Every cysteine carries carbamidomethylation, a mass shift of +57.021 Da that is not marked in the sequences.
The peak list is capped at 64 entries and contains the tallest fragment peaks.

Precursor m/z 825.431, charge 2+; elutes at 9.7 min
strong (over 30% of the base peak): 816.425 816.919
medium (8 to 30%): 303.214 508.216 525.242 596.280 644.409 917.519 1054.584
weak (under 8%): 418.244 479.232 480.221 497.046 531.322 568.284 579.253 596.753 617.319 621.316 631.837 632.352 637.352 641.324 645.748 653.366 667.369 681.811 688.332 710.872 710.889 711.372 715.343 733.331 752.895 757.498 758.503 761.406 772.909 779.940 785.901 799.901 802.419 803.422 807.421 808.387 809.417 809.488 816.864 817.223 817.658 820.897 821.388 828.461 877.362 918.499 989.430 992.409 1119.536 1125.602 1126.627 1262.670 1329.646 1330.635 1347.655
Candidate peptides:
* QTSAHAHCILLDKR, probability 99%
Mods: only the fixed ones
Monoisotopic mass: 1648.8468 Da
Matched intensity: 77%
Backbone bonds with an ion: 12 of 13
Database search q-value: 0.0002
Stretches of unproven order: K13-R14
What each peak is: 303.214 is y2, 418.244 is y3, 508.216 is b5-NH3, 525.242 is b5, 531.322 is y4, 568.284 is a6, 579.253 is b6-NH3, 596.280 is b6, 631.837 is y10^2, 644.409 is y5, 667.369 is y11^2, 710.872 is y12^2, 711.372 is y12^2 13C, 733.331 is b7, 752.895 is y13-NH3^2, 757.498 is y6, 761.406 is y13^2, 816.425 is p-H2O^2, 816.919 is p-NH3^2, 917.519 is y7, 989.430 is b9-NH3, 1054.584 is y8, 1119.536 is b10, 1125.602 is y9, 1262.670 is y10, 1329.646 is b12-H2O, 1330.635 is b12-NH3, 1347.655 is b12

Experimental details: The sample originates from Adineta vaga. Sample conditions: material: whole animal soluble protein extract. Digestion protease: trypsin. The instrument used was timsTOF Pro.